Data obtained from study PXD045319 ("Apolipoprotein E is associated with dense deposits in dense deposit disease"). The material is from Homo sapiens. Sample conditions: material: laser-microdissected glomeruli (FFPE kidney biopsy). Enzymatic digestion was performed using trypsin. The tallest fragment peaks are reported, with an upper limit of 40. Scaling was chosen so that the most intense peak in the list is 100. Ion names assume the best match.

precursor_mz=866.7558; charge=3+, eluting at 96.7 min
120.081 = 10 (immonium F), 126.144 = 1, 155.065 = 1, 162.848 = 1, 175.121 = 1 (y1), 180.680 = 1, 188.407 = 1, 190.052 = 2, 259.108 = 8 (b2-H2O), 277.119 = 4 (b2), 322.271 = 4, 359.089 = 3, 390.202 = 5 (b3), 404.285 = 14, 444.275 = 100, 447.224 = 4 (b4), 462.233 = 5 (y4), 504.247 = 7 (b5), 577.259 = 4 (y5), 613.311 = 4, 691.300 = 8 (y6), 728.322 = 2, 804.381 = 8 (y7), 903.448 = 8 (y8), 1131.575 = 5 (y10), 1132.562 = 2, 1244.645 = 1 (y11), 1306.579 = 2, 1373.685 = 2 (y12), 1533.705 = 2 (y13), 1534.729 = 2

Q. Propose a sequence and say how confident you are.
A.
1) [Acetyl]-SFLGGFFGPIC[Carbamidomethyl]EIDIVLNDGETR - 99%

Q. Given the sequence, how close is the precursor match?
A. The m/z calculates to 866.7563, so the error is -0.6 ppm.

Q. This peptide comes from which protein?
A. Vacuolar protein sorting-associated protein 26A (VPS26A, O75436), residues 2 to 24.

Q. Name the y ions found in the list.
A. y1, y4, y5, y6, y7, y8, y10, y11, y12 and y13.

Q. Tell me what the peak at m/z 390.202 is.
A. m/z 390.202 is assigned as b3, that is, the first 3 residues (SFL), charge 1+.